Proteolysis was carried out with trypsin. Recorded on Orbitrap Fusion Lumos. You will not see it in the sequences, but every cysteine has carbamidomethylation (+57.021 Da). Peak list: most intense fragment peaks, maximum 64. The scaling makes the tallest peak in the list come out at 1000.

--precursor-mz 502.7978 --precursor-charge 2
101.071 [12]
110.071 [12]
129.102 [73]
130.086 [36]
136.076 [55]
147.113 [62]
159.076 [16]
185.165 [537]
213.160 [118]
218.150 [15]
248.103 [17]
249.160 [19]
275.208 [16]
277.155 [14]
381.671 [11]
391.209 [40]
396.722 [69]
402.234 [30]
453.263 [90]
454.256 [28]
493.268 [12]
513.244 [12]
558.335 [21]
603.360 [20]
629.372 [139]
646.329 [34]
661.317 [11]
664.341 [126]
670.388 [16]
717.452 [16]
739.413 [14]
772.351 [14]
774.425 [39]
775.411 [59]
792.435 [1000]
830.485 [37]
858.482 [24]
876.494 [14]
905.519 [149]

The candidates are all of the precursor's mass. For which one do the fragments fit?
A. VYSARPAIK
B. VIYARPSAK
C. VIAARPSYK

Option: B; peptide: VIYARPSAK.

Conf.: 0.99
Peak annotations:
* 147.113 = y_1
* 218.150 = y_2
* 402.234 = y_4
* 558.335 = y_5
* 629.372 = y_6
* 792.435 = y_7
* 396.722 = y_7(2+)
* 905.519 = y_8
* 453.263 = y_8(2+)
* 213.160 = b_2
* 603.360 = b_5
* 858.482 = b_8
* 129.102 = y_1-18
* 130.086 = y_1-17
* 774.425 = y_7-18
* 775.411 = y_7-17
* 185.165 = a_2
* 830.485 = a_8
* 159.076 = int(SA)
* 249.160 = int(IY-28)
* 277.155 = int(IY)
* 391.209 = int(YAR)
* 136.076 = imm. Y